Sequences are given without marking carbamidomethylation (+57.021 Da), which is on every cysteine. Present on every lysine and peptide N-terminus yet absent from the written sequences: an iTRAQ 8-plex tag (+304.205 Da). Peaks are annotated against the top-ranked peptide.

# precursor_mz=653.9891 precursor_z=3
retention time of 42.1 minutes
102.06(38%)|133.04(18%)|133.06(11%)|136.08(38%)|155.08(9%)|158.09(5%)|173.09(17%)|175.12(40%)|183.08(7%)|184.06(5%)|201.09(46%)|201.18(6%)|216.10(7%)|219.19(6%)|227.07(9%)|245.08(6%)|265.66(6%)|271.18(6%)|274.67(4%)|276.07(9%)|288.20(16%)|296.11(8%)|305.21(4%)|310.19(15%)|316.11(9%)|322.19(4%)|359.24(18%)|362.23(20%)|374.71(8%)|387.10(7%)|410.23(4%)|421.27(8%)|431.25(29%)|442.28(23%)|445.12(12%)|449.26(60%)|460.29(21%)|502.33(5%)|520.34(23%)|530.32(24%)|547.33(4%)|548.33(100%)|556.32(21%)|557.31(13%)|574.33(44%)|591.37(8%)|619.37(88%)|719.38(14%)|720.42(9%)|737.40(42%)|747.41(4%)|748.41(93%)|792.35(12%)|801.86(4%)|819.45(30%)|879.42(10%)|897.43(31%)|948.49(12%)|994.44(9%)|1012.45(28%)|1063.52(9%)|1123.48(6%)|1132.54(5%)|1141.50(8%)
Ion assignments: y1 175.12; y2 288.20; y3 359.24; y4 460.29; y5 574.33; y6 737.40; y7 897.43; y8 1012.45; y9 1141.50; b1 362.23; b2 449.26; b3 548.33; b4 619.37; b5 748.41; b6 819.45; b7 948.49; b8 1063.52; y1-NH3 158.09; y2-NH3 271.18; y4-H2O 442.28; y5-H2O 556.32; y5-NH3 557.31; y6-H2O 719.38; y7-H2O 879.42; y8-H2O 994.44; y9-H2O 1123.48; b2-H2O 431.25; b3-H2O 530.32; a2 421.27; a3 520.34; a4 591.37; a5 720.42; internal-TA-H2O 155.08; internal-TA 173.09; internal-AE-H2O 183.08; internal-AE 201.09; internal-NT 216.10; internal-ED-H2O 227.07; internal-ED 245.08; internal-DC 276.07; internal-AED 316.11; imm. E 102.06; imm. C(cam) 133.04; imm. Y 136.08; tag ion 305.21
Proposed peptide: GSVAEAEDCYNTALR (probable, 90%)
PTMs: only the fixed ones | Theoretical neutral mass: 1958.9311 Da | Precursor error: +7.3 ppm | Intensity explained: 89% | Cleavages seen: 14 of 14 | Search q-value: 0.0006 | Protein match: UDP-N-acetylglucosamine--peptide N-acetylglucosaminyltransferase 110 kDa subunit (Ogt, P56558) | Precursor neutral mass: 1958.945 Da

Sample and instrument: The analysed material came from Rattus rattus. The sample: material: INS-1E insulinoma cells; strain: INS-1E. Digestion protease: trypsin. Fragment spectra were generated by HCD and measured on LTQ Orbitrap Velos.